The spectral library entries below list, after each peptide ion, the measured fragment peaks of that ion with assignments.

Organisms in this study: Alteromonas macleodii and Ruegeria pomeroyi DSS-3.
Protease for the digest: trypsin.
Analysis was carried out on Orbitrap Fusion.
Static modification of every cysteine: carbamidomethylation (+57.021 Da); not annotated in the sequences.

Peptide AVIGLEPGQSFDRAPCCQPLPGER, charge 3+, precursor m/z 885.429
169.097 [5] [internal-AP]
171.113 [24] [b2]
175.119 [13] [y1]
239.175 [8]
242.149 [5]
243.133 [6] [internal-LE]
284.196 [12] [b3]
300.155 [9] [internal-GLE]
301.126 [6]
313.223 [5] [a4]
336.203 [16]
341.218 [19] [b4]
371.193 [6]
413.240 [7] [internal-IGLE]
426.307 [6] [a5]
441.209 [8] [y4-NH3]
454.303 [5] [b5]
458.236 [11] [y4]
470.262 [8]
499.269 [5]
668.372 [12] [y6]
691.318 [7]
720.844 [18] [y12(2+)]
786.422 [5]
895.406 [6] [y15(2+)]
963.455 [11]
987.949 [7] [y17(2+)]
1027.965 [7] [y18-NH3(2+)]
1036.477 [100] [y18(2+)]
1091.554 [5]
1091.990 [7] [y19-H2O(2+)]
1092.505 [11]
1100.996 [20] [y19(2+)]
1143.605 [13]
1157.533 [7] [y20(2+)]
1186.053 [27] [y21(2+)]
1213.536 [7] [y10]
1242.596 [10] [y22(2+)]
1244.081 [4]
1328.646 [10]
Confidence: 0.99